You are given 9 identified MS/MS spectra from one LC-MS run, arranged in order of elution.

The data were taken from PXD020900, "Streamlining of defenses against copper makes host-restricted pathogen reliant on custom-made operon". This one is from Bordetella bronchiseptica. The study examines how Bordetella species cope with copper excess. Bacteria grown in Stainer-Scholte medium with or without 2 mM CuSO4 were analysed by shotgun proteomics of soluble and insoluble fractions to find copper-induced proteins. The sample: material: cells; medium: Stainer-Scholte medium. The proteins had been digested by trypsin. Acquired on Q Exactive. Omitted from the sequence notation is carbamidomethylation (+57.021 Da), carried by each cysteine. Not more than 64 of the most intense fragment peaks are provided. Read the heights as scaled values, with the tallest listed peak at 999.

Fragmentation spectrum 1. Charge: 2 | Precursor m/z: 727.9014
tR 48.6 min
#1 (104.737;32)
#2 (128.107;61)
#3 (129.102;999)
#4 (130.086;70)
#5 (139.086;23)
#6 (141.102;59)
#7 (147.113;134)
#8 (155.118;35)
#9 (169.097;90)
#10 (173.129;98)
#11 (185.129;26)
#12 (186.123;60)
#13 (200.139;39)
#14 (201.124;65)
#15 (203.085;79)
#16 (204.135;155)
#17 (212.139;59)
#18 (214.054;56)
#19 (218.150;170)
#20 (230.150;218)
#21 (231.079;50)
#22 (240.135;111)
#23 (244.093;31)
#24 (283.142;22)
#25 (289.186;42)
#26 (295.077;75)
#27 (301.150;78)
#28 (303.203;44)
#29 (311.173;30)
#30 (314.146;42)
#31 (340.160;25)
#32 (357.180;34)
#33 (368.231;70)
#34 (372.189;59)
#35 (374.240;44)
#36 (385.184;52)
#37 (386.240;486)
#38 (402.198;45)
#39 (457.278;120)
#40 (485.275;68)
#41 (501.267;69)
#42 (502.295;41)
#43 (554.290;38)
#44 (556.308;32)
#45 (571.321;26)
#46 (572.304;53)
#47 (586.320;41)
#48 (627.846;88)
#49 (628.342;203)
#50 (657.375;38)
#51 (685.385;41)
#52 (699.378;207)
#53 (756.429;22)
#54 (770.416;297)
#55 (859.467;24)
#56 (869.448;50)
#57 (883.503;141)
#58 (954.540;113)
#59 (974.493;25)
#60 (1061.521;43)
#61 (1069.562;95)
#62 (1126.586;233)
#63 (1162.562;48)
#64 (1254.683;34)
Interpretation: VTKGDALAAGNAPAAK
Estimated confidence: very high
Peak assignments:
129.10	y1-H2O
130.09	y1-NH3
141.10	int. AP-CO
147.11	y1
169.10	int. AP
173.13	a2
185.13	int. AL
186.12	int. KG
200.14	y2-H2O
201.12	b2
212.14	int. TK-H2O
218.15	y2
230.15	int. TK
240.14	int. APA
244.09	int. GDA
283.14	int. NAP
289.19	y3
301.15	int. KGD
311.17	int. APAA
314.15	int. AAGN
340.16	int. GNAP
357.18	int. GDAL
368.23	b4-H2O
372.19	int. KGDA
386.24	b4
402.20	int. TKGD
457.28	y5
501.27	b5
554.29	b6-H2O
571.32	y6
572.30	b6
627.85	y14^2+
628.34	y7
685.39	b7
699.38	y8
756.43	b8
770.42	y9
883.50	y10
954.54	y11
1069.56	b12
1126.59	y13
1254.68	y14
Further peaks fit a co-eluting peptide: M[Oxidation]M[Oxidation]TSDTQQGAAVGK, charge 2, m/z 728.82; its peaks: y2 204.14, b2 295.08, y3 303.20, y4 374.24, y6 502.30, y9 859.47, y10 974.49, y11 1061.52

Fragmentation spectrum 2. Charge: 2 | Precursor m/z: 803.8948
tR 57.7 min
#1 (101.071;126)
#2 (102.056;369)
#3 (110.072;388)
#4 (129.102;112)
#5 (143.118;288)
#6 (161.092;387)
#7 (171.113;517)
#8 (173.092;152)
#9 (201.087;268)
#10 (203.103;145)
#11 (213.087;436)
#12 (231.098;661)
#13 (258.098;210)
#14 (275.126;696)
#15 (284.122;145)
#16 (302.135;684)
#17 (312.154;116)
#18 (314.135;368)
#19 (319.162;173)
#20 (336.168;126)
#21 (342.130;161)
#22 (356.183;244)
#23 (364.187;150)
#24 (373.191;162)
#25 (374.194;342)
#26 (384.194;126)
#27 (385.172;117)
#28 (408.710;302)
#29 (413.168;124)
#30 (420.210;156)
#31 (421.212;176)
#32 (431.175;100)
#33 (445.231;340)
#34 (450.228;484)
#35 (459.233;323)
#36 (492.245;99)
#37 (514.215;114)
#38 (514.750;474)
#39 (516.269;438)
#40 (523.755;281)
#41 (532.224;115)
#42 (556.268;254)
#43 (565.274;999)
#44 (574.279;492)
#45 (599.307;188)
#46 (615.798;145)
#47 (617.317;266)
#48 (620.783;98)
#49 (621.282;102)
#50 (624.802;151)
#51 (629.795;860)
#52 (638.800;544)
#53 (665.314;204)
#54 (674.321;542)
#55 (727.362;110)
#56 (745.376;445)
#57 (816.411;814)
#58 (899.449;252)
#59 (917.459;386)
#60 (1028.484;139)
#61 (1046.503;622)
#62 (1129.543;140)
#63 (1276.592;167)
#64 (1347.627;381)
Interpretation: HHVAATQATETEAVAA
Estimated confidence: very high
Peak assignments:
101.07	Q immonium
102.06	E immonium
110.07	H immonium
143.12	int. VA-CO
161.09	y2
171.11	int. VA
173.09	int. AT
201.09	int. EA
203.10	int. TE-CO
213.09	int. TE-H2O
231.10	int. TE
275.13	b2
284.12	int. ATE-H2O
302.14	int. ATE
356.18	b3-H2O
374.19	b3
408.71	b8^2+
431.18	int. ETEA
445.23	b4
450.23	b9-H2O^2+
459.23	b9^2+
514.75	b10-H2O^2+
516.27	b5
523.76	b10^2+
565.27	b11-H2O^2+
574.28	b11^2+
599.31	b6-H2O
617.32	b6
629.80	b12-H2O^2+
638.80	b12^2+
665.31	b13-H2O^2+
674.32	b13^2+
727.36	b7-H2O
745.38	b7
816.41	b8
899.45	b9-H2O
917.46	b9
1028.48	b10-H2O
1046.50	b10
1129.54	b11-H2O
1276.59	b12
1347.63	b13

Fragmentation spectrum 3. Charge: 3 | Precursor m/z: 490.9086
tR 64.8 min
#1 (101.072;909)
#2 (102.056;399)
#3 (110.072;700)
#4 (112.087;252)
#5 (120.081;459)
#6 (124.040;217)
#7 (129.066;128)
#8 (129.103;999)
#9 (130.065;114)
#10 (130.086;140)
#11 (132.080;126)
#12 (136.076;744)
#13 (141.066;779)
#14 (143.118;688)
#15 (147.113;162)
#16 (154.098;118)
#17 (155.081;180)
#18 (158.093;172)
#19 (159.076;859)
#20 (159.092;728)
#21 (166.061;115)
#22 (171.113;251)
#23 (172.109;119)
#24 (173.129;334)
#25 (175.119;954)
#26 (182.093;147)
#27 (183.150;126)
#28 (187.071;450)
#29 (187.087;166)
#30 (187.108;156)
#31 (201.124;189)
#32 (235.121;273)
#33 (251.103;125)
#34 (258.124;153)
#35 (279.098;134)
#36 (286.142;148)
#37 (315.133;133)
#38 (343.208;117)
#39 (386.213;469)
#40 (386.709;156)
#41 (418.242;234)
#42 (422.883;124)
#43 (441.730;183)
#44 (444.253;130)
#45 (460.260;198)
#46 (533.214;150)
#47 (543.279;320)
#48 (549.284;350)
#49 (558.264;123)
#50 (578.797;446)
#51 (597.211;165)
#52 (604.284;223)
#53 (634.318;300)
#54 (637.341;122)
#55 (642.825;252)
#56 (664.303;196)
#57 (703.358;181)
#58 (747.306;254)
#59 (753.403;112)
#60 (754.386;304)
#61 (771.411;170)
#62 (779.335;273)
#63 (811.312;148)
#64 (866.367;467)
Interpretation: GEQAWQPVDRER
Estimated confidence: very high
Peak assignments:
101.07	Q immonium
102.06	E immonium
112.09	R-NH3 immonium
158.09	y1-NH3
159.08	a2
159.09	W immonium
175.12	y1
187.07	b2
315.13	b3
386.21	y6^2+
441.73	y7-NH3^2+
460.26	y3
543.28	y8^2+
558.26	y4-NH3
578.80	y9^2+
634.32	y10-NH3^2+
642.83	y10^2+
753.40	y6-H2O
754.39	y6-NH3
771.41	y6

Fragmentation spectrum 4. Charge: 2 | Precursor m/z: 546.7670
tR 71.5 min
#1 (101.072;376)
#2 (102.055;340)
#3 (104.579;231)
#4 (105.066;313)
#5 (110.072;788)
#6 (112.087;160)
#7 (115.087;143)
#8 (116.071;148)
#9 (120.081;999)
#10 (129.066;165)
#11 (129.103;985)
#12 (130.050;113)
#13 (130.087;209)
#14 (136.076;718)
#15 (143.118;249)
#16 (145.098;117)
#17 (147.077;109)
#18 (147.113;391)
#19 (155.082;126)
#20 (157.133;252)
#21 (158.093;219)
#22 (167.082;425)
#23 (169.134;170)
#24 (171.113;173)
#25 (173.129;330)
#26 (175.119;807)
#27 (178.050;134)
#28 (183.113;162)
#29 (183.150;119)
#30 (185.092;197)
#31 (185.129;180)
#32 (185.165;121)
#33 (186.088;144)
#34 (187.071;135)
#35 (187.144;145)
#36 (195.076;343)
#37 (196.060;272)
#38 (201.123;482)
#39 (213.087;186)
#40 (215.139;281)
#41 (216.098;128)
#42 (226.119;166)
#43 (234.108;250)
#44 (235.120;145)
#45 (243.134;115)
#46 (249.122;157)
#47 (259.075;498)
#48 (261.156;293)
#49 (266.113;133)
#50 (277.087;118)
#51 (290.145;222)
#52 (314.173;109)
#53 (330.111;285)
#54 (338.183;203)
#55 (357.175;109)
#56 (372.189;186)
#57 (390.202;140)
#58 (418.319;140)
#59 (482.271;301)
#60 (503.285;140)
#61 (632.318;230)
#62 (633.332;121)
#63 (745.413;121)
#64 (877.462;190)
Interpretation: EM[Oxidation]AIEIENK
Estimated confidence: very high
Peak assignments:
102.06	a1
129.10	y1-H2O
130.09	y1-NH3
147.11	y1
213.09	b2-CH4SO
259.08	b2-H2O
261.16	y2
277.09	b2
330.11	b3-H2O
372.19	y3-H2O
390.20	y3
503.29	y4
632.32	y5
745.41	y6

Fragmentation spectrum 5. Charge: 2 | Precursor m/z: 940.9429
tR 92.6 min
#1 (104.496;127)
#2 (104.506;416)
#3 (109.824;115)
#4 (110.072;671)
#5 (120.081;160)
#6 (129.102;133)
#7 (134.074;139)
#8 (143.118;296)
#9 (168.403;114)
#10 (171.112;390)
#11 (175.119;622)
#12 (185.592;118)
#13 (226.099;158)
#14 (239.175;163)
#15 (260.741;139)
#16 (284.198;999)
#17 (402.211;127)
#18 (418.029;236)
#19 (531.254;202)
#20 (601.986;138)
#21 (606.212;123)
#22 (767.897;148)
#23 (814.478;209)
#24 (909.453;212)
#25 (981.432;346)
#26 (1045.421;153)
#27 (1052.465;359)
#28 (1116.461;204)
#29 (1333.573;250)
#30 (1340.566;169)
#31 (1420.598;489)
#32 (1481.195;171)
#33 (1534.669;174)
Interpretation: GIILSGSHASAYEEGSM[Oxidation]R
Estimated confidence: high
Peak assignments:
110.07	H immonium
143.12	a2
171.11	b2
175.12	y1
284.20	b3
402.21	y4-CH4SO
531.25	y5-CH4SO
981.43	y9-CH4SO
1045.42	y9
1052.47	y10-CH4SO
1116.46	y10
1333.57	y13-CH4SO
1340.57	y12
1420.60	y14-CH4SO

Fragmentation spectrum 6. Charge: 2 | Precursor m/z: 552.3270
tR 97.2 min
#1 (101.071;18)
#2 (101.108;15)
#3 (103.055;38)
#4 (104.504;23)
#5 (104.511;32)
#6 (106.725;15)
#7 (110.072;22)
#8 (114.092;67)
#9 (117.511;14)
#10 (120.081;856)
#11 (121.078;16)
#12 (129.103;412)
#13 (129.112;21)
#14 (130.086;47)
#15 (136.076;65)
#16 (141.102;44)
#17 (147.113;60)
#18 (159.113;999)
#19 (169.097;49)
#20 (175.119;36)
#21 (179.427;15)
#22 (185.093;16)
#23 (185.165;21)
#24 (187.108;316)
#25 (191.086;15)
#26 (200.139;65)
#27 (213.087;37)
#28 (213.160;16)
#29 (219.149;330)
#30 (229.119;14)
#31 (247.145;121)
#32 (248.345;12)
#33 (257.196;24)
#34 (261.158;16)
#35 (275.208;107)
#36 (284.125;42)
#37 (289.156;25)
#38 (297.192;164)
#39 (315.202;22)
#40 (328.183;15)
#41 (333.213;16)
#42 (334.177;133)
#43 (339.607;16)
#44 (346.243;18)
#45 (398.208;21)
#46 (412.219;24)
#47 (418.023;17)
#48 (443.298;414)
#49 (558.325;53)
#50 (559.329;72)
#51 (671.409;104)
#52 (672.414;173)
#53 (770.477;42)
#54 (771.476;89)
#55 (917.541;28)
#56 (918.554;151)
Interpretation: SVFVIDPAKK
Estimated confidence: very high
Peak assignments:
101.11	K immonium
120.08	F immonium
129.10	y1-H2O
130.09	y1-NH3
147.11	y1
159.11	a2
169.10	b2-H2O
185.09	int. DP-CO
185.17	int. VI-CO
187.11	b2
200.14	int. AK
213.09	int. DP
213.16	int. VI
219.15	int. VF-CO
229.12	int. ID
247.15	int. VF
257.20	y2-H2O
275.21	y2
284.13	int. DPA
297.19	int. PAK
334.18	b3
346.24	y3
412.22	int. DPAK
443.30	y4
558.33	y5
671.41	y6
770.48	y7
917.54	y8

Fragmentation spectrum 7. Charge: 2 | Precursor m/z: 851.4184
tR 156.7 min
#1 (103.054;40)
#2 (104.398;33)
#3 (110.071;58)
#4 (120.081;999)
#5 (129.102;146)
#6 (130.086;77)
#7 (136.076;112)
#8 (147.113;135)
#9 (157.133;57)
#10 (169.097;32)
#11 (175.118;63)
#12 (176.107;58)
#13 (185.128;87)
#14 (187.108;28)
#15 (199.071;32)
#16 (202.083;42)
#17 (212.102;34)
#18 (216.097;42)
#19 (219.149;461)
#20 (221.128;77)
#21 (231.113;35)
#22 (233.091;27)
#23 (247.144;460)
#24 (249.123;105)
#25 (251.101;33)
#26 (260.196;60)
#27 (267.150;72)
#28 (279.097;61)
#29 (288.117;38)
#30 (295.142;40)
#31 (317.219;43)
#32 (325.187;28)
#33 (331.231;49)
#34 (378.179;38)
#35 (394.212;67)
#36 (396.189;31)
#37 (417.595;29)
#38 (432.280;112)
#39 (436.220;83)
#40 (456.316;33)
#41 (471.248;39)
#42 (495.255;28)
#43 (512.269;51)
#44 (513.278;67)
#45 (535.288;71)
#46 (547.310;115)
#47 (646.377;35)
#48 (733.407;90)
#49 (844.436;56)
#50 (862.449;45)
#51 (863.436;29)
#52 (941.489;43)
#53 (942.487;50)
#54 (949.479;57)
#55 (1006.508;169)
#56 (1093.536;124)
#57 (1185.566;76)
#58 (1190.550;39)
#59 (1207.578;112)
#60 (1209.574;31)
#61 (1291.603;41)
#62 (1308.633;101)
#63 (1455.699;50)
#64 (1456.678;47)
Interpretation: VFFTNSGSESVDTALK
Estimated confidence: very high
Peak assignments:
120.08	F immonium
129.10	y1-H2O
130.09	y1-NH3
147.11	y1
157.13	int. AL-CO
169.10	int. SV-H2O
185.13	int. AL
187.11	int. SV
202.08	int. NS
216.10	int. TN
219.15	a2
221.13	int. FT-CO
231.11	int. FT-H2O
247.14	b2
249.12	int. FT
260.20	y2
267.15	int. FF-CO
288.12	int. DTA
295.14	int. FF
331.23	y3
378.18	int. FFT-H2O
394.21	b3
396.19	int. FFT
432.28	y4
495.26	b4
547.31	y5
646.38	y6
733.41	y7
844.44	y8-H2O
862.45	y8
949.48	y9
1006.51	y10
1093.54	y11
1190.55	y12-NH3
1207.58	y12
1291.60	y13-NH3
1308.63	y13
1455.70	y14

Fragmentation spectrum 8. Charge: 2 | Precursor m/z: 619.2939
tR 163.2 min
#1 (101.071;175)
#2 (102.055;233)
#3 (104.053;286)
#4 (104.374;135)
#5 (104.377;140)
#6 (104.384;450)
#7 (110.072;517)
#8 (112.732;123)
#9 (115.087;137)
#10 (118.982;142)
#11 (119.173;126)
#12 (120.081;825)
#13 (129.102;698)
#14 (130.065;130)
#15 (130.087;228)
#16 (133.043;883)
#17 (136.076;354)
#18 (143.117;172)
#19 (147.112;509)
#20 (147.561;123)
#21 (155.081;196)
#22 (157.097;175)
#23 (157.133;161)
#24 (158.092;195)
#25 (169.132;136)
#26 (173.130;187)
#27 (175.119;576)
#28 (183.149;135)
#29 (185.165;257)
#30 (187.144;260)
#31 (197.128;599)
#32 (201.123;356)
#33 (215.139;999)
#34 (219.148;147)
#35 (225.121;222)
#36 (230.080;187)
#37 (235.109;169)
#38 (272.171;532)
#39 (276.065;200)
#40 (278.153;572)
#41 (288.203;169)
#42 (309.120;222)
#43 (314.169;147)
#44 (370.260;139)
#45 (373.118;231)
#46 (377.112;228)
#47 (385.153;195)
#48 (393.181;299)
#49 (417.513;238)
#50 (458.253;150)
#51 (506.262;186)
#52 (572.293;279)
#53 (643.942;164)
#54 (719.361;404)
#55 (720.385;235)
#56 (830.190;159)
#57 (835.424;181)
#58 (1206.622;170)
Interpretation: ELCDTILDMK
Estimated confidence: very high
Peak assignments:
102.06	a1
104.05	M immonium
129.10	y1-H2O
130.09	y1-NH3
133.04	C(cam) immonium
147.11	y1
215.14	a2
225.12	b2-H2O
278.15	y2
377.11	int. CDT
385.15	b3-H2O
393.18	y3
506.26	y4
720.39	y6
835.42	y7

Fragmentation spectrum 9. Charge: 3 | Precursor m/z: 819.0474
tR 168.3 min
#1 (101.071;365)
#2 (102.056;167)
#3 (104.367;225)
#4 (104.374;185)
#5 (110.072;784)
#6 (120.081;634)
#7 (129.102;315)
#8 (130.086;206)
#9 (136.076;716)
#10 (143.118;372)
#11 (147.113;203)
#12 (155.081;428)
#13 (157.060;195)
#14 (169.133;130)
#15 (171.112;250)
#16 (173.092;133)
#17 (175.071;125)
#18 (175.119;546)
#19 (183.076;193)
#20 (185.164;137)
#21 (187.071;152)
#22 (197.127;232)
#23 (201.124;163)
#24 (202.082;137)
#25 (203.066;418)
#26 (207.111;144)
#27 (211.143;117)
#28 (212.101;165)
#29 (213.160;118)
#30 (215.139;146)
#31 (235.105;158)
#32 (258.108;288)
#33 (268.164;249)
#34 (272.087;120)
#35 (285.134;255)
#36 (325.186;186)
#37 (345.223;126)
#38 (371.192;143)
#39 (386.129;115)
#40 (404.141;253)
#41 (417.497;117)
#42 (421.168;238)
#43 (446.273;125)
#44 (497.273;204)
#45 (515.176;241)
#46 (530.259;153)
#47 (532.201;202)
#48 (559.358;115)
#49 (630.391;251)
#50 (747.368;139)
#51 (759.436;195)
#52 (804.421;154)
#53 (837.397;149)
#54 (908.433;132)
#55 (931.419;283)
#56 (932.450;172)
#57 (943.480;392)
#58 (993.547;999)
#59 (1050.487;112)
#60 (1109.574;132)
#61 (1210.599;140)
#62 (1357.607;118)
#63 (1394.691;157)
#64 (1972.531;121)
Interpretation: SDSNQPGLFDGGATDPHEAITLGR
Estimated confidence: high
Peak assignments:
101.07	Q immonium
102.06	E immonium
110.07	H immonium
120.08	F immonium
175.07	a2
175.12	y1
203.07	b2
268.16	int. PGL
272.09	b3-H2O
345.22	y3
386.13	b4-H2O
404.14	b4
446.27	y4
497.27	y9^2+
515.18	b5-NH3
530.26	int. PGLFD
532.20	b5
559.36	y5
630.39	y6
759.44	y7
993.55	y9
1394.69	y14